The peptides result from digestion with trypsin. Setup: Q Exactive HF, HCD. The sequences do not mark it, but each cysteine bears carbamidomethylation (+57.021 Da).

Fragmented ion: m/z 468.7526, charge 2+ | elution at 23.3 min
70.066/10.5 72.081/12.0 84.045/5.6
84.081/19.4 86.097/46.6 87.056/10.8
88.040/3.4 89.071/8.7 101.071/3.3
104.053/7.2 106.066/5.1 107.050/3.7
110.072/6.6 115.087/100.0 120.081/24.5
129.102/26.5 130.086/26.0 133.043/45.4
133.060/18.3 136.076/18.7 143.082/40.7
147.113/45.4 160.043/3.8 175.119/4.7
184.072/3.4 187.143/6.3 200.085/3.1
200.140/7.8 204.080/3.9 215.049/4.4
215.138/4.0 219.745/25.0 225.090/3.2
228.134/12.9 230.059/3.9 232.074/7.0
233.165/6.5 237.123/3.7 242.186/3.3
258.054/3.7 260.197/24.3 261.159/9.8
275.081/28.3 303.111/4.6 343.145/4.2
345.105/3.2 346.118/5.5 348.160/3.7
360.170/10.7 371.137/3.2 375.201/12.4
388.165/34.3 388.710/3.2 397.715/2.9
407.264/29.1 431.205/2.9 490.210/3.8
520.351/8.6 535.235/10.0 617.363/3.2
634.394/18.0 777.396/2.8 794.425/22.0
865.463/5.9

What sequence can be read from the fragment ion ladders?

The precursor at m/z 468.7526, charge 2+, has a neutral mass of 935.491 Da.

Starting from water plus a proton (19.018), the y series reads from the C-terminus:
y1 147.113: +128.095 = K
y2 260.197: +113.084 = L/I
y3 407.264: +147.067 = F
y4 520.351: +113.087 = L/I
y5 634.394: +114.043 = N
y6 794.425: +160.031 = C(+57.02)
y7 865.463: +71.038 = A
The last y ion falls 71.03 short of MH+, which corresponds to A

Series: b; read from: N-terminus; start: a proton (1.007):
b2 143.082: +142.075 = possibly A + A
b3 303.111: +160.029 = C(+57.02)

Sequence matched: AACNIFLK (theoretical mass 935.490 Da). Note that the steps do not separate L from I.

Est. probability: 0.99
Labelled peaks: immonium K-NH3 84.08, immonium L/I 86.10, immonium N 87.06, a2 115.09, immonium F 120.08, y1-H2O 129.10, y1-NH3 130.09, immonium C(cam) 133.04, b2 143.08, y1 147.11, internal-NI-CO 200.14, internal-AC-CO 204.08, internal-NI 228.13, internal-AC 232.07, internal-IF-CO 233.17, y2-H2O 242.19, y2 260.20, internal-IF 261.16, internal-CN 275.08, b3 303.11, internal-ACN 346.12, internal-NIF 375.20, internal-CNI 388.17, y6++ 397.72, y3 407.26, y4 520.35, internal-CNIF 535.24, y5-NH3 617.36, y5 634.39, y6-NH3 777.40, y6 794.43, y7 865.46